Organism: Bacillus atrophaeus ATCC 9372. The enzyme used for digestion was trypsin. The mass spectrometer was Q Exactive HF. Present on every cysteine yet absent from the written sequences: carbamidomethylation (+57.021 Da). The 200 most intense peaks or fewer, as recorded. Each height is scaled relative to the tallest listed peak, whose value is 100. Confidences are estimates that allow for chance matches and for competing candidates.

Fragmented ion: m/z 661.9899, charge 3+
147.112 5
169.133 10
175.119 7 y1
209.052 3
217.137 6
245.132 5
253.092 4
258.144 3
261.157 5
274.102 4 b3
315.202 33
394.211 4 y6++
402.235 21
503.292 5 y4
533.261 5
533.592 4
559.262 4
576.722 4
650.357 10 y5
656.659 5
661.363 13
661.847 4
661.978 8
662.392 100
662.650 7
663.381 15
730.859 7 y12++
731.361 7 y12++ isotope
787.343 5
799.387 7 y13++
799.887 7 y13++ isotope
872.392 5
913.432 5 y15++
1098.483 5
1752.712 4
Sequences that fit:
#1 GTDLHDVSEKDHFTLNR, 0.99
Modifications: none | Molecular formula: C84H130N26O30 | Theoretical neutral mass: 1982.9446 Da | Bond coverage: 8 of 16 | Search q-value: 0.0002 | Organism: Bacillus atrophaeus | Neutral mass: 1982.948 Da | Order not fixed by the main ion series: G1-T2, D6-D11, T14-N16